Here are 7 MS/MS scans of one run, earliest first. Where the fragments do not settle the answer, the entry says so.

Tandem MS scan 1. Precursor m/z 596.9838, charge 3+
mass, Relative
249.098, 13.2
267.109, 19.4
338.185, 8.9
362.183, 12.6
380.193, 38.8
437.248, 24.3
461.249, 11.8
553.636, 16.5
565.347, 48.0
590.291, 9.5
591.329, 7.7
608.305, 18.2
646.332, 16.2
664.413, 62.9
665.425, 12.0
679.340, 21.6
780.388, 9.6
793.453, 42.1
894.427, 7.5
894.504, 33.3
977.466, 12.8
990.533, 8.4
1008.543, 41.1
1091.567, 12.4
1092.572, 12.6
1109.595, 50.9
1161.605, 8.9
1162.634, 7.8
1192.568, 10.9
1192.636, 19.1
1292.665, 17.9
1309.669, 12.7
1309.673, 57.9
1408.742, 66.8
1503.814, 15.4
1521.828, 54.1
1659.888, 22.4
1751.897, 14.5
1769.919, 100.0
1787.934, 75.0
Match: none found
Observed mass: 1787.930 Da
Several fragments fit a peptide of similar m/z: EHLVEATNTEVKVYR, 3+, precursor 596.65. Ions: 267.109 (b2), 338.185 (y2), 380.193 (b3), 437.248 (y3), 565.347 (y4), 608.305 (b5), 664.413 (y5), 679.340 (b6), 780.388 (b7), 793.453 (y6), 894.427 (b8), 894.504 (y7), 1008.543 (y8), 1109.595 (y9), 1309.673 (y11), 1408.742 (y12), 1521.828 (y13)

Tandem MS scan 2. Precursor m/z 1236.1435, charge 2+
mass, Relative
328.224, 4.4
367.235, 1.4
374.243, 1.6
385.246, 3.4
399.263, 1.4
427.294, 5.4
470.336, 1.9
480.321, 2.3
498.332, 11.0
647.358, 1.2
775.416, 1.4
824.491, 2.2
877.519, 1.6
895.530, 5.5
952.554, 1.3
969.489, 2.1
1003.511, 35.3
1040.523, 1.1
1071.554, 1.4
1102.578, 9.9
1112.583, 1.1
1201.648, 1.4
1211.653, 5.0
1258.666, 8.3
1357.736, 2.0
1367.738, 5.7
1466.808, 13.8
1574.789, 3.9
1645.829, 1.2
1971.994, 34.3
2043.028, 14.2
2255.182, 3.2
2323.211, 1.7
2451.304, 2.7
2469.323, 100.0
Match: no reliable match
Observed mass: 2470.272 Da
Several fragments fit a peptide of similar m/z: TLIVAPQTAGC(cam)VGVVPMQC(cam)LQVK, 2+, precursor 1235.14. Ions: 328.224 (b3), 374.243 (y3), 427.294 (b4), 498.332 (b5), 647.358 (y5), 775.416 (y6), 824.491 (b8), 895.530 (b9), 1003.511 (y8), 1102.578 (y9), 1112.583 (b11), 1201.648 (y10), 1211.653 (b12), 1258.666 (y11), 1357.736 (y12), 1367.738 (b14), 1466.808 (b15), 1574.789 (y14), 1645.829 (y15), 2043.028 (y19), 2255.182 (y21), 2323.211 (b22)

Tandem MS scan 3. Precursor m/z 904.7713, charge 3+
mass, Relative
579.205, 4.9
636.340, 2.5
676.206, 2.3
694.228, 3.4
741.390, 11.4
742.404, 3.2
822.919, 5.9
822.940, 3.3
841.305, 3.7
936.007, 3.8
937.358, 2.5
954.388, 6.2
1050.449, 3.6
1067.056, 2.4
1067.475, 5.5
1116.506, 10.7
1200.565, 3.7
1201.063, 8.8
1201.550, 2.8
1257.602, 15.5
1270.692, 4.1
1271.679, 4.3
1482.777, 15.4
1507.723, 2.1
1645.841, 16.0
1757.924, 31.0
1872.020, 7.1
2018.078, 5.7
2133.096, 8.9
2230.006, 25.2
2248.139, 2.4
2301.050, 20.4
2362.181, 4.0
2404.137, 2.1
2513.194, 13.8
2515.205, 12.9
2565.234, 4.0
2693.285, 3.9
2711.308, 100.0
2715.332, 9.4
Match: no peptide assigned
Observed mass: 2711.292 Da
Several fragments fit a peptide of similar m/z: FSDNDDFIIYPNPTTAHQDIFIK, 3+, precursor 904.44. Ions: 579.205 (b5), 694.228 (b6), 841.305 (b7), 954.388 (b8), 1067.475 (b9), 1757.924 (y15), 2018.078 (y17), 2133.096 (y18), 2248.139 (y19), 2362.181 (y20)

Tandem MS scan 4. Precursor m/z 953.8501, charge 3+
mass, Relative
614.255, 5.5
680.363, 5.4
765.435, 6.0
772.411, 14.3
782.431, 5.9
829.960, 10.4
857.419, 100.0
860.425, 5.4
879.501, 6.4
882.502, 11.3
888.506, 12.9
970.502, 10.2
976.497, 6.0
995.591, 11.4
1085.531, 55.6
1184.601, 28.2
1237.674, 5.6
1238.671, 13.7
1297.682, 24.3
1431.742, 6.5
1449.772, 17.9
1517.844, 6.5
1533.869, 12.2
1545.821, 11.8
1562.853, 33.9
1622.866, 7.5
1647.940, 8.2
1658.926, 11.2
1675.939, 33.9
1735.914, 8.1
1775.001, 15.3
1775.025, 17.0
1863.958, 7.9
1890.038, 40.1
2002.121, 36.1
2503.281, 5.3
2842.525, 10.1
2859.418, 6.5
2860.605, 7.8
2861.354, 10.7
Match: unknown
Observed mass: 2858.528 Da
Several fragments fit a peptide of similar m/z: IKNLNDALIQNPNLLVDIPC(cam)NELPK, 3+, precursor 953.52. Ions: 857.419 (y7), 882.502 (b8), 970.502 (y8), 995.591 (b9), 1085.531 (y9), 1184.601 (y10), 1297.682 (y11), 1735.914 (y15), 1863.958 (y16), 2002.121 (b18)

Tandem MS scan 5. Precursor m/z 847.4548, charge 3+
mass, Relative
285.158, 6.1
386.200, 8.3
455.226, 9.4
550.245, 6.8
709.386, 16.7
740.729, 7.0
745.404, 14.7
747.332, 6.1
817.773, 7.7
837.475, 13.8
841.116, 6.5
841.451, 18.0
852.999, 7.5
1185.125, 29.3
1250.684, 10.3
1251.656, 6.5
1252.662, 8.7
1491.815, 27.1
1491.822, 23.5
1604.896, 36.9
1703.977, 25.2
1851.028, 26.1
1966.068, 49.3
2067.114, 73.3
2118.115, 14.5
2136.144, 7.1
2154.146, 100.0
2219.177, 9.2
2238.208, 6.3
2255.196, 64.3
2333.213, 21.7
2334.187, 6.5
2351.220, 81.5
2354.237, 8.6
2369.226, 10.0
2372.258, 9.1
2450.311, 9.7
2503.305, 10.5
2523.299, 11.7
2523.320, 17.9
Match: no confident match
Observed mass: 2539.343 Da
Several fragments fit a peptide of similar m/z: AVNTSTDFVIQLDNAIKNSYVVK, 3+, precursor 847.12. Ions: 285.158 (b3), 386.200 (b4), 709.386 (y6), 1491.815 (y13), 1604.896 (y14), 1703.977 (y15), 1851.028 (y16), 1966.068 (y17), 2067.114 (y18), 2154.146 (y19), 2255.196 (y20), 2369.226 (y21)

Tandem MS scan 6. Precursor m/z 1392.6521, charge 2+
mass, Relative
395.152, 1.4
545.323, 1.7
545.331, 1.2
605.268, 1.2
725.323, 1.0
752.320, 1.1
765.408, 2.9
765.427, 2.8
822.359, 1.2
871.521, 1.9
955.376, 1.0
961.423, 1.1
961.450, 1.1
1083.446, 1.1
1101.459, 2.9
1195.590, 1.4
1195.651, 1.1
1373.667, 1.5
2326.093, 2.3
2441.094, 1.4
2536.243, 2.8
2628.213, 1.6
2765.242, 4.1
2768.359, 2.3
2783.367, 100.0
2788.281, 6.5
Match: no peptide assigned
Observed mass: 2783.290 Da

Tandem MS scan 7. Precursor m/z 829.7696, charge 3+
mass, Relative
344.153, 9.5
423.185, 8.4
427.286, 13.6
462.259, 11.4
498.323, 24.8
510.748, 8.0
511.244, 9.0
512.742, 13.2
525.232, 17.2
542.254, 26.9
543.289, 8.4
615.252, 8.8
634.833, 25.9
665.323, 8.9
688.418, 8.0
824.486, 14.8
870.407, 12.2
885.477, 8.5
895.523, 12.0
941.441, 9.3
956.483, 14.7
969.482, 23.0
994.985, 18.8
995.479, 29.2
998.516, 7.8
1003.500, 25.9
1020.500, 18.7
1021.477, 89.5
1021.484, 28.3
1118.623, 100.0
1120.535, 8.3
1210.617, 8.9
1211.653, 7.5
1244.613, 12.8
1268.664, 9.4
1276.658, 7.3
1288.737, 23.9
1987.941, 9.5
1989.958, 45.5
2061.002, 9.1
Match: no peptide assigned
Observed mass: 2486.287 Da

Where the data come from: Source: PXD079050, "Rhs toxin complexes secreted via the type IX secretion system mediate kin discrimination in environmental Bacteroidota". Species of origin: Chryseobacterium nematophagum. Experimental condition: material: culture supernatant (secreted proteins); genotype: wild type; time: overnight culture; extract: TCA precipitation. Peptides were generated by digestion with trypsin. Instrument | timsTOF HT.